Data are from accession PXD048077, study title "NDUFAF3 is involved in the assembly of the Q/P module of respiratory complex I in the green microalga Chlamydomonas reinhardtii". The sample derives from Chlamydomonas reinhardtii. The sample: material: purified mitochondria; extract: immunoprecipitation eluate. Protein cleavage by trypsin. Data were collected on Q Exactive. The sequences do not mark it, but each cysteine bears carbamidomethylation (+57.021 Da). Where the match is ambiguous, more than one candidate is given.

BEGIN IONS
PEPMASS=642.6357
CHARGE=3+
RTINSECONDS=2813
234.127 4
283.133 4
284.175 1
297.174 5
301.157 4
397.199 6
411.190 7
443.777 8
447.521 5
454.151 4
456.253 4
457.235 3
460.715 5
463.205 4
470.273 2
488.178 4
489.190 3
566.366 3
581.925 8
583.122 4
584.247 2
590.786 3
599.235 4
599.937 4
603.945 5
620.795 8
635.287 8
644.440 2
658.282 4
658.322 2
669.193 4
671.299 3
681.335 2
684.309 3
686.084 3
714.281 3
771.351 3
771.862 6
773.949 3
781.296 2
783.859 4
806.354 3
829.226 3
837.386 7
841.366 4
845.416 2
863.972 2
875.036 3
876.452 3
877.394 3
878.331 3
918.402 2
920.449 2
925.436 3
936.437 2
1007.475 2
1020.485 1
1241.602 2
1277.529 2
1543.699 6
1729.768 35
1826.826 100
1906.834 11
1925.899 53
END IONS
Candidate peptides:
#1 VPGMSDVPHAYDELMHK - 90%
Mods: none | Mass error: +2.1 ppm | Explained intensity: 52% | Cleavages seen: 7 of 16 | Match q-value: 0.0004 | Organism: Chlamydomonas reinhardtii | Residues the ladder does not order: G3-M4, S5-V7, P8-H9, A10-D12, E13-M15, H16-K17
What each peak is: 284.175 y2, 460.715 b9^2, 584.247 internal-PHAYD, 620.795 y10^2, 635.287 b12^2, 771.351 y13^2, 918.402 y7-NH3, 1729.768 y15, 1826.826 y16, 1925.899 precursor